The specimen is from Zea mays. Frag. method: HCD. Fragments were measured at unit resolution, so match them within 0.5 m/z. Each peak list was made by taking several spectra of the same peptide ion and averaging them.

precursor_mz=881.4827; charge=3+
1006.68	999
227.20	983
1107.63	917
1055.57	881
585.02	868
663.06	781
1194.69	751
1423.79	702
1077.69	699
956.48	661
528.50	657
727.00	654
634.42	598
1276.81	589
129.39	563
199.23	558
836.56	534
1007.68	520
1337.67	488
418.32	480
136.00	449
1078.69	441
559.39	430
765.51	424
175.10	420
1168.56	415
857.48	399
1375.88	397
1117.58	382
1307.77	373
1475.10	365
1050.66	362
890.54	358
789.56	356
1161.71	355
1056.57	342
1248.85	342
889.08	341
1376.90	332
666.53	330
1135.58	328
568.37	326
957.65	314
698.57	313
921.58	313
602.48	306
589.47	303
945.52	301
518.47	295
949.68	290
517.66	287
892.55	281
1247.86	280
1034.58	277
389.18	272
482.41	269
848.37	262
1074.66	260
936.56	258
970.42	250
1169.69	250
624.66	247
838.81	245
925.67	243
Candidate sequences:
* PPM[+15.9949]EAAEDVVIVGAGLAGLAVALGLHR - firm, 99%
Chemical formula: C117H196N32O35S
Monoisotopic mass: 2641.4262 Da
Matched intensity: 40%
Stretches of unproven order: P1-D8, A22-L23, G24-H26
Fragment annotation: 175.10 = y1; 482.41 = y4; 624.66 = y13++; 663.06 = b13++; 666.53 = y6; 698.57 = b14++; 727.00 = b15++; 765.51 = y7; 836.56 = y8; 838.81 = b18-H2O++; 857.48 = b8; 949.68 = y9; 956.48 = b9; 957.65 = b9 isotope; 1006.68 = y10; 1007.68 = y10 isotope; 1055.57 = b10; 1056.57 = b10 isotope; 1077.69 = y11; 1078.69 = y11 isotope; 1168.56 = b11; 1169.69 = b11 isotope; 1247.86 = y13; 1375.88 = y15; 1376.90 = y15 isotope